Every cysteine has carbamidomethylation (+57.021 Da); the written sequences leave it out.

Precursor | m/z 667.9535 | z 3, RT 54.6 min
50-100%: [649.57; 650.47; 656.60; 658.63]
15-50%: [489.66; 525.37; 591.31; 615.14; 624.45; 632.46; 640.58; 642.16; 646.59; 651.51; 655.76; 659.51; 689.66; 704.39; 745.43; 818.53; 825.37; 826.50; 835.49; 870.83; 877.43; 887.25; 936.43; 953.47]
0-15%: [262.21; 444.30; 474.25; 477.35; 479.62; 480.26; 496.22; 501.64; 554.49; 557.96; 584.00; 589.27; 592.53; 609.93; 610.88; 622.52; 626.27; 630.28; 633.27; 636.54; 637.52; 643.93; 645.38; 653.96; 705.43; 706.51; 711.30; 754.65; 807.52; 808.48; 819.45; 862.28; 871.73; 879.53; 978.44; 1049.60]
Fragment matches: 649.57 y11^2, 825.37 y7, 704.39 b6, 646.59 b11^2, 835.49 b14^2, 870.83 b15^2, 525.37 b9^2, 489.66 b8^2, 953.47 y8, 624.45 y5, 591.31 b5, 826.50 y7+i, 711.30 y6, 589.27 b10^2, 496.22 y4, 477.35 y8^2, 705.43 b6+i, 262.21 y2, 978.44 b8, 637.52 b11-H2O^2
Plausible peptides:
#1 SPDYQINCAQNSQYADK - good
PTMs: only the fixed ones | Formula: C83H124N24O32S | Error: -7.4 ppm | Bonds covered: 10 of 16 | Neutral mass: 2000.839 Da | Order not shown by the fragments: S1-Q5, N7-C8, D16-K17

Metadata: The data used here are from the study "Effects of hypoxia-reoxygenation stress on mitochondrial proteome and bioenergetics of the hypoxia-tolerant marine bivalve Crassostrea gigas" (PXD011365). Sample origin: Magallana gigas. Sample conditions: material: gill mitochondria; extract: phosphoprotein-enriched mitochondrial proteins. Enzyme: trypsin. Ions fragmented via CID. Expect fragment mass errors of up to 0.5 m/z.